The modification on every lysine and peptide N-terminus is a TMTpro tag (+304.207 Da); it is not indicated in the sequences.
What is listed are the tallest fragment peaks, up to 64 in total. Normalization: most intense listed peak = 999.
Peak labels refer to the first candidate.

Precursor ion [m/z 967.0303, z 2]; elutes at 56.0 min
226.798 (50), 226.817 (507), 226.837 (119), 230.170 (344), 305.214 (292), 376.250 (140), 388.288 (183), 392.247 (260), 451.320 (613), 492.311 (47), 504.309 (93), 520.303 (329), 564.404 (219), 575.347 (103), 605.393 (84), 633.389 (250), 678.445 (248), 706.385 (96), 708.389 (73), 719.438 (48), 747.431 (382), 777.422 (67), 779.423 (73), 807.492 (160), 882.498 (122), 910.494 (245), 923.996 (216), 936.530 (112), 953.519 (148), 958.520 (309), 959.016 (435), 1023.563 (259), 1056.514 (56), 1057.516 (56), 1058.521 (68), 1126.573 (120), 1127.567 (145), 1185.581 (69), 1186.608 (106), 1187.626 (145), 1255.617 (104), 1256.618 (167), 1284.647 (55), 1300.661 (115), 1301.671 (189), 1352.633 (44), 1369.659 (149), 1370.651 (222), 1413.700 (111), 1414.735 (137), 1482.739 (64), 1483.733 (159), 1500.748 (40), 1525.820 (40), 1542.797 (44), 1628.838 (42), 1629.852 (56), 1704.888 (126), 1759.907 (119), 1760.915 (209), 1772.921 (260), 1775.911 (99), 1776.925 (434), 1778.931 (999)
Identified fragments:
y1 +K	451.320
y2 +L	564.404
y3 +N	678.445
y4 +E	807.492
y5 +E	936.530
y6 +S	1023.563
y8 +NY	1300.661
b1 +S	392.247
b2 +Q	520.303
b3 +L	633.389
b4 +N	747.431
b5 +Y	910.494
b7 +SE	1126.573
b8 +E	1255.617
b9 +N	1369.659
b10 +L	1482.739
b9-NH3	1352.633
a2	492.311
a3	605.393
a4	719.438
a5	882.498
p-NH3(2+)	958.520
whole tag	305.214
p-NH3(2+)+i	959.016
b7+i	1127.567
b9+i	1370.651
Best match: SQLNYSEENLK
Reliability: confident, 99%
Lower-ranked matches: none close
Share of listed intensity explained: 47%
Cleavages seen: 10 of 10
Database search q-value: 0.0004
Observed mass: 1932.046 Da
Stretches of unproven order: none

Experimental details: Protein cleavage by trypsin. The mass spectrometer used for acquisition was Orbitrap Fusion Lumos.